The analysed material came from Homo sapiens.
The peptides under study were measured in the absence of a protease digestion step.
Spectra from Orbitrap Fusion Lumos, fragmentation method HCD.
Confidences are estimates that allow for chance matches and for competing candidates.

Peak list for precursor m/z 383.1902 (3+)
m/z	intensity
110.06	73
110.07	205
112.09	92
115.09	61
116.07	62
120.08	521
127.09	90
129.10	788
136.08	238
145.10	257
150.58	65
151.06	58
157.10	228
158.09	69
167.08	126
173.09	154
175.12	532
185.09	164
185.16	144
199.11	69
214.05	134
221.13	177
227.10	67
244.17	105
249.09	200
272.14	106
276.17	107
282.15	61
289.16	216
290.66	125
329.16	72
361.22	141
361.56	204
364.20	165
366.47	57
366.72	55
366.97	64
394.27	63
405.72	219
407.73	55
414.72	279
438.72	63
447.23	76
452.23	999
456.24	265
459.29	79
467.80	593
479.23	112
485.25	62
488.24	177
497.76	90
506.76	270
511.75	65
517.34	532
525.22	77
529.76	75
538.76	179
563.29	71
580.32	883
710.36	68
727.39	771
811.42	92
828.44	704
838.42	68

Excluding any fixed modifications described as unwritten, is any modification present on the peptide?
Yes. The peptide carries the following: oxidation on M3.

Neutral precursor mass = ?
From (m/z − 1.00728) × 3 we get 1146.549 Da.

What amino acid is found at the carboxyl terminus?
Arginine, R.

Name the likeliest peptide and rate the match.
ATM[Oxidation]TFKYNR (confidence 99%)

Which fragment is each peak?
- imm R-NH3, 112.09
- imm F, 120.08
- imm Y, 136.08
- a(2), 145.10
- y(1)-NH3, 158.09
- b(2), 173.09
- y(1), 175.12
- internal-TM[Oxidation], 249.09
- y(2)-NH3, 272.14
- internal-FK, 276.17
- y(4)-NH3++, 282.15
- y(2), 289.16
- y(4)++, 290.66
- y(5)++, 364.20
- y(6)-H2O++, 405.72
- y(6)++, 414.72
- y(3), 452.23
- y(7)-CH4SO++, 456.24
- y(7)-H2O++, 479.23
- y(7)++, 488.24
- y(8)-CH4SO++, 506.76
- y(8)-H2O++, 529.76
- y(8)++, 538.76
- y(4)-NH3, 563.29
- y(4), 580.32
- y(5)-NH3, 710.36
- y(5), 727.39
- y(6)-NH3, 811.42
- y(6), 828.44

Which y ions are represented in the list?
y1, y2, y3, y4, y5, y6, y7 and y8.